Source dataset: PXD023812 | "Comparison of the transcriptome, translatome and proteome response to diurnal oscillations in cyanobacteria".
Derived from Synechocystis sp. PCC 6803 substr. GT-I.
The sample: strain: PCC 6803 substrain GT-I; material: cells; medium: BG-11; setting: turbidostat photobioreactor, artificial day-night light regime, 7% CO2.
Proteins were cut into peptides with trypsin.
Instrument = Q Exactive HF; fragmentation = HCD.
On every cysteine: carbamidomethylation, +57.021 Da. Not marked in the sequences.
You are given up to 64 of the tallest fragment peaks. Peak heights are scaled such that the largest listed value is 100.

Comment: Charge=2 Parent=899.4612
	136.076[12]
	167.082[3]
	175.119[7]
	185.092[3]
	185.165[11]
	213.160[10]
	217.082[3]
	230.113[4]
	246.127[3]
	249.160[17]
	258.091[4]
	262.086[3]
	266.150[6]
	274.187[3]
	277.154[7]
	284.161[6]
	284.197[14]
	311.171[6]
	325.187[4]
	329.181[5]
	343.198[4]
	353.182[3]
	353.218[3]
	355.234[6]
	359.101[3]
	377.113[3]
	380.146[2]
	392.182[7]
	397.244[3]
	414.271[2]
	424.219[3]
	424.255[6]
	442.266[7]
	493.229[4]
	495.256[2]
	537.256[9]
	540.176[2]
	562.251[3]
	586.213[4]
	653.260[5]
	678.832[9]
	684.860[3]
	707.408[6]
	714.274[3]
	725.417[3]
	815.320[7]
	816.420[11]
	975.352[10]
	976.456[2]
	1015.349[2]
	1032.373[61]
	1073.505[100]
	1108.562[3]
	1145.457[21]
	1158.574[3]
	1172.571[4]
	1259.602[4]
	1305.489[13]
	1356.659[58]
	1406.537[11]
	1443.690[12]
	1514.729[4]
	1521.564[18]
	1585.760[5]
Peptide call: VIAASPSVPCPSTEQVR
Posterior probability: 99%
Elemental formula: C76H128N22O26S
Calculated mass: 1796.9091 Da
Matched intensity: 55%
Cleavages seen: 11 of 16
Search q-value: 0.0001
Protein match: Squalene-hopene-cyclase (shc, P73914)
Taxon: Synechocystis sp.
Measured neutral mass: 1796.908 Da
Stretches of unproven order: V1-I2, P11-Q15
Identified fragments:
	136.076[12] ?
	167.082[3] internal SP-H2O
	175.119[7] y1
	185.092[3] internal SP
	185.165[11] a2
	213.160[10] b2
	217.082[3] ?
	230.113[4] internal AAS
	246.127[3] ?
	249.160[17] ?
	258.091[4] internal PC
	262.086[3] ?
	266.150[6] internal PSV-H2O
	274.187[3] y2
	277.154[7] ?
	284.161[6] internal PSV
	284.197[14] b3
	311.171[6] ?
	325.187[4] ?
	329.181[5] ?
	343.198[4] internal IAAS
	353.182[3] ?
	353.218[3] ?
	355.234[6] b4
	359.101[3] ?
	377.113[3] ?
	380.146[2] ?
	392.182[7] ?
	397.244[3] ?
	414.271[2] a5
	424.219[3] ?
	424.255[6] b5-H2O
	442.266[7] b5
	493.229[4] ?
	495.256[2] ?
	537.256[9] y9++
	540.176[2] ?
	562.251[3] ?
	586.213[4] ?
	653.260[5] ?
	678.832[9] y12++
	684.860[3] ?
	707.408[6] b8-H2O
	714.274[3] ?
	725.417[3] b8
	815.320[7] ?
	816.420[11] y7
	975.352[10] ?
	976.456[2] y8
	1015.349[2] ?
	1032.373[61] ?
	1073.505[100] y9
	1108.562[3] ?
	1145.457[21] ?
	1158.574[3] ?
	1172.571[4] y10
	1259.602[4] y11
	1305.489[13] ?
	1356.659[58] y12
	1406.537[11] ?
	1443.690[12] y13
	1514.729[4] y14
	1521.564[18] ?
	1585.760[5] y15